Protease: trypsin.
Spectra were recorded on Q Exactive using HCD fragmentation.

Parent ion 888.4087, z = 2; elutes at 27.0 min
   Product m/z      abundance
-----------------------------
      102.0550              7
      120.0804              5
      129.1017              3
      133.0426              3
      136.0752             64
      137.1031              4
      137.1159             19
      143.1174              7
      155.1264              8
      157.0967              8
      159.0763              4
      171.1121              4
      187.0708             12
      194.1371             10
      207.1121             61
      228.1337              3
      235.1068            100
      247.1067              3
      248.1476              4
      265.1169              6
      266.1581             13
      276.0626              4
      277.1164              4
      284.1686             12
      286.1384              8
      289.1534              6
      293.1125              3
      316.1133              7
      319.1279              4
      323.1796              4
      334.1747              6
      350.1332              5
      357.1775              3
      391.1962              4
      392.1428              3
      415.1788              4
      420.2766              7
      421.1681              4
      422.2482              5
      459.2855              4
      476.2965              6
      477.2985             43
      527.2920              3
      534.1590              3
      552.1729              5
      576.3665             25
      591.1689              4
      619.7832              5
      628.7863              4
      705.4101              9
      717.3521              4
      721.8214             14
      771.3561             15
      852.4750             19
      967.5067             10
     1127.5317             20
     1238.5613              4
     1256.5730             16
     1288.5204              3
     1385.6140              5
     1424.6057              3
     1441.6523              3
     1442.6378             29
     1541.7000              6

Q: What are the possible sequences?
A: {"YAVGEEC[Carbamidomethyl]DFEVGK[Label:13C(6)15N(2)]EK[Label:13C(6)15N(2)]": "99%"}

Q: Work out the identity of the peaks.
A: 102.06 [immonium E], 120.08 [immonium F], 129.10 [int. VG-CO], 133.04 [immonium C(cam)], 136.08 [immonium Y], 137.12 [y1-H2O], 143.12 [int. AV-CO], 155.13 [y1], 157.10 [int. VG], 159.08 [int. GE-CO], 171.11 [int. AV], 187.07 [int. GE], 194.14 [int. GK[Label:13C(6)15N(2)]], 207.11 [a2], 228.13 [int. AVG], 235.11 [b2], 266.16 [y2-H2O], 276.06 [int. C[Carbamidomethyl]D], 277.12 [int. FE], 284.17 [y2], 286.14 [int. VGE], 316.11 [int. GEE], 323.18 [int. GK[Label:13C(6)15N(2)]E], 334.17 [b3], 357.18 [int. AVGE], 391.20 [b4], 392.14 [int. DFE], 415.18 [int. VGEE], 420.28 [y3], 422.25 [int. EVGK[Label:13C(6)15N(2)]], 459.29 [y4-H2O], 477.30 [y4], 552.17 [int. EC[Carbamidomethyl]DF], 576.37 [y5], 619.78 [y10-H2O++], 628.79 [y10++], 705.41 [y6], 721.82 [y12++], 771.36 [y13++], 852.48 [y7], 967.51 [y8], 1127.53 [y9], 1238.56 [y10-H2O], 1256.57 [y10], 1385.61 [y11], 1442.64 [y12], 1541.70 [y13]

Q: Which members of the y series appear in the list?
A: y1, y2, y3, y4, y5, y6, y7, y8, y9, y10, y11, y12 and y13.

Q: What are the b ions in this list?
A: b2, b3 and b4.